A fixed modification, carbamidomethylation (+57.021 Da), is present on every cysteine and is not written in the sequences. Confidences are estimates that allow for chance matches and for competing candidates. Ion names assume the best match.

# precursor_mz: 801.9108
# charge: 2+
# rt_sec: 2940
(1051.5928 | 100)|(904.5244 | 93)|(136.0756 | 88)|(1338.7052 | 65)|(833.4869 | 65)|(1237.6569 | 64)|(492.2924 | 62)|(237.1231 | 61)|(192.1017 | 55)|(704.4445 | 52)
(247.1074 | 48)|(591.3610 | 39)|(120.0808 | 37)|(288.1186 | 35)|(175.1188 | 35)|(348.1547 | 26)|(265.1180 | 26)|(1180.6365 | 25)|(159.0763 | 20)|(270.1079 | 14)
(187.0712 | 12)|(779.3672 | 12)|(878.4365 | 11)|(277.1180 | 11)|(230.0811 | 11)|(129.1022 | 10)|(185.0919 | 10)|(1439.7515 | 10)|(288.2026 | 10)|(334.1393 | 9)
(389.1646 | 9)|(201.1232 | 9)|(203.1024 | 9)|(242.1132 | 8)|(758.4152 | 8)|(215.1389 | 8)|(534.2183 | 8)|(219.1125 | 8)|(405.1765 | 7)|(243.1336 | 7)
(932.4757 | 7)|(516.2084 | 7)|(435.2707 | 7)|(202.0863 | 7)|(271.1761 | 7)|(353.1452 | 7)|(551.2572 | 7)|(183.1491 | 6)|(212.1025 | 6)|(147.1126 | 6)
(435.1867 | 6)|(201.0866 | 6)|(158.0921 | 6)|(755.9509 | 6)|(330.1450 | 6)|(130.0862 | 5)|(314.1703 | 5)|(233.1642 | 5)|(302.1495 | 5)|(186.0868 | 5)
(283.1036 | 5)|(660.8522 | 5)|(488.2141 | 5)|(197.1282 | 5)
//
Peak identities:
ion	m/z
y1	175.1188
y2	288.2026
y3	435.2707
y4	492.2924
y5	591.3610
y6	704.4445
y7	833.4869
y8	904.5244
y9	1051.5928
y10	1180.6365
y11	1237.6569
y12	1338.7052
y13	1439.7515
b2	265.1180
y1-NH3	158.0921
y2-NH3	271.1761
y12-H2O^2	660.8522
b2-H2O	247.1074
b3-H2O	348.1547
b4-H2O	405.1765
b5-H2O	534.2183
a2	237.1231
internal TG	159.0763
internal TT-H2O	185.0919
internal GE	187.0712
internal AE	201.0866
internal TT	203.1024
internal EL-CO	215.1389
internal FA	219.1125
internal EL	243.1336
internal TGE-H2O	270.1079
internal EF	277.1180
internal TGE	288.1186
internal AEL	314.1703
internal GEF	334.1393
internal TTGE	389.1646
internal TGEF	435.1867
imm. F	120.0808
imm. Y	136.0756
Call: YTTGEFAELVGFIR
Confidence: 99%
Next best: none
Theoretical neutral mass: 1601.8090 Da | Intensity explained: 83% | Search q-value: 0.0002 | Protein: tRNA-2-methylthio-N(6)-dimethylallyladenosine synthase (miaB, B5Y8R7)

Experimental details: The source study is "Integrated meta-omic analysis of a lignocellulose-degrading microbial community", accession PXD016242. Enzyme used for proteolysis: trypsin. MS2 spectra: HCD, acquired on Q Exactive.